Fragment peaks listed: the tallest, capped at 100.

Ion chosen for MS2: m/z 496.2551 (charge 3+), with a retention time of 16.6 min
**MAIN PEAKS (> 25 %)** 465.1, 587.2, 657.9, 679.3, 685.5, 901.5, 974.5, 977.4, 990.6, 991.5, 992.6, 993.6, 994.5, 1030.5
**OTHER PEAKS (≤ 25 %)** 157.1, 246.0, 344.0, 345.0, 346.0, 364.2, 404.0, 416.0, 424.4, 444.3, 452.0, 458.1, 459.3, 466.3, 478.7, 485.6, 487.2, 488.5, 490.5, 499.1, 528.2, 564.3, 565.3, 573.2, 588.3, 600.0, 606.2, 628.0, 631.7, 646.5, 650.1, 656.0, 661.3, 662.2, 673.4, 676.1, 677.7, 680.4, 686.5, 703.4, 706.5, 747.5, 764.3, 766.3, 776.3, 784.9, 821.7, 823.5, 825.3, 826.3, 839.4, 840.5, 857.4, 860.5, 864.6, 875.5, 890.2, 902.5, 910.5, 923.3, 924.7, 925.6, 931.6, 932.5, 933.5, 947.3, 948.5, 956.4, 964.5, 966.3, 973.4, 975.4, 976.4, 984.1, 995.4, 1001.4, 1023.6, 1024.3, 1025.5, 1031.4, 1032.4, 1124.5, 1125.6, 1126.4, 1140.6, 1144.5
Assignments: 657.9 = y12(2+), 344.0 = z3 +VNK, 458.1 = z4 +N, 587.2 = z5 +E, 1124.5 = z10, 606.2 = z11(2+) +S, 650.1 = z12(2+) +S, 685.5 = z13(2+) +A, 364.2 = c4, 465.1 = c5 +T, 564.3 = c6 +V, 764.3 = c8 +TV, 901.5 = c9 +H, 1030.5 = c10 +E, 1144.5 = c11 +N, 679.3 = c13(2+) +VN
Proposed sequence: TASSTVTVHENVNK
Match confidence: 99%
Other contenders: nothing close
Modified residues: none
Precursor mass error: +0.8 ppm
Source protein: SAGA complex subunit SPT7 (SPT7, P35177)
Residues: 634-647

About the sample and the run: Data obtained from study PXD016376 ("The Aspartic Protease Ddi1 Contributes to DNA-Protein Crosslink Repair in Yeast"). This one is from Saccharomyces cerevisiae. The study asks whether the conserved aspartic protease Ddi1 helps repair DNA-protein crosslinks in budding yeast. Chromatin from yeast lacking WSS1 and DDI1, complemented with either wild-type DDI1 or the protease-dead ddi1-D220A and treated with hydroxyurea, was compared by SILAC proteomics. Recorded for this sample: material: chromatin fraction. Proteins were proteolysed with trypsin. For these measurements the instrument was Orbitrap Fusion and fragmentation was done by EThcD. Fragment tolerance: 0.5 m/z.